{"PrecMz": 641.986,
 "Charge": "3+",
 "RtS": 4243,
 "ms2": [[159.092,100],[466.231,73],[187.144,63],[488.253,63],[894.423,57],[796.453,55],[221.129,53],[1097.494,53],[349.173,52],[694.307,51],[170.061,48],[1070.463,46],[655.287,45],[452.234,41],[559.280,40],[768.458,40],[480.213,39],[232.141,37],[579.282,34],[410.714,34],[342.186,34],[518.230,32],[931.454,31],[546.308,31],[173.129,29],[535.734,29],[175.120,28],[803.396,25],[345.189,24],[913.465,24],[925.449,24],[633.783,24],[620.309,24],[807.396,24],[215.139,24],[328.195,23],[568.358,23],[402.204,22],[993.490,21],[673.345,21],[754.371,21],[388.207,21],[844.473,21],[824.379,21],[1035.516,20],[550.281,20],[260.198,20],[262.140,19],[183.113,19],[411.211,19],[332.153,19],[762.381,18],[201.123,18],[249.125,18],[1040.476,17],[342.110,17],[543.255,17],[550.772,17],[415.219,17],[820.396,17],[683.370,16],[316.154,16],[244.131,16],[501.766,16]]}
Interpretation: LNHH(+57.02)PFQVSIDVMSDK
Certainty: unlikely
Other possibilities: LNH(+57.02)HPFQVSIDVMSDK [unlikely]; (+57.02)-LNHHPFQVSIDVMSDK [unlikely]
Neutral mass: 1922.936 Da
Ion assignments for the leading candidate: 244.131 [y2-H2O+]; 262.140 [y2+]; 349.173 [y3+]; 402.204 [b6++]; 415.219 [internal VSID]; 466.231 [b7++]; 480.213 [y4+]; 488.253 [y9-H2O++]; 550.281 [b9-H2O++]; 550.772 [b9-NH3++]; 559.280 [b4+]; 579.282 [y5+]; 673.345 [b11++]; 694.307 [y6+]; 803.396 [b6+]; 807.396 [y7+]; 894.423 [y8+]; 931.454 [b7+]; 993.490 [y9+]

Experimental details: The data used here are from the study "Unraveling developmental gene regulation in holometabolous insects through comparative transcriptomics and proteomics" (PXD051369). The sample was obtained from Bombyx mori. Sample conditions: material: whole animal; time: pupa, day 3 post-pupation; stage: pupa. Digestion of the proteins employed trypsin. Fragmentation by HCD; spectra measured on Orbitrap Exploris 480.